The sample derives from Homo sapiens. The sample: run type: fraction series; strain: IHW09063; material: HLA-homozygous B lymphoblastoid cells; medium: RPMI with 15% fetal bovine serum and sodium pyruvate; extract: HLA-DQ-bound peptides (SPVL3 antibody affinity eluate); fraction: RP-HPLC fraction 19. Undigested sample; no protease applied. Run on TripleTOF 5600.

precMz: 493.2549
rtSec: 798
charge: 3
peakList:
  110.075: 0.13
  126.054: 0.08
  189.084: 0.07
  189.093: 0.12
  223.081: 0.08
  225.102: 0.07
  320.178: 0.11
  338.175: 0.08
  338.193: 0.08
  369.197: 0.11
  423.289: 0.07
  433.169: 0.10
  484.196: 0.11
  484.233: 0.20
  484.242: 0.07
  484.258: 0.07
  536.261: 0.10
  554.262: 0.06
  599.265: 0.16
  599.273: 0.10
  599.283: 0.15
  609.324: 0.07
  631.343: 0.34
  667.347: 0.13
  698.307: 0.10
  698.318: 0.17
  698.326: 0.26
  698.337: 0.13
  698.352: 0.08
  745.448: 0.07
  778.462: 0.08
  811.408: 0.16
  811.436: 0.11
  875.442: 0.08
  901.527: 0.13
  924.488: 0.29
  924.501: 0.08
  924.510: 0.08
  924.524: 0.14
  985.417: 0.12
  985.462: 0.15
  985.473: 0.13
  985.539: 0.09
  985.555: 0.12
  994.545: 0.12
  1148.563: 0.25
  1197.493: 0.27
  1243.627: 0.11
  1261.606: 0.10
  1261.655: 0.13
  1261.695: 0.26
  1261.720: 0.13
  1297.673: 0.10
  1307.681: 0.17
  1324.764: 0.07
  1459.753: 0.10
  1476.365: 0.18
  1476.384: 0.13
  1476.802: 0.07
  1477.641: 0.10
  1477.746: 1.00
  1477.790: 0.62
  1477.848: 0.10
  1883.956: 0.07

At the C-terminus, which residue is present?
That is glycine (G).

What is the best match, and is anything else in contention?
SELSHLIVDDRHG - 0.99

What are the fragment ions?
* 1477.75 = precursor
* 631.34 = y11++
* 924.49 = y8
* 1148.56 = y10
* 484.23 = y4
* 698.32 = y6
* 811.41 = y7
* 599.27 = y5
* 667.35 = b6
* 1261.66 = y11
* 994.55 = b9
* 1243.63 = y11-H2O
* 369.20 = y3
* 536.26 = b5-H2O
* 189.08 = a2
* 554.26 = b5

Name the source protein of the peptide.
Carbohydrate sulfotransferase 12 (CHST12, Q9NRB3), residues 152 to 164.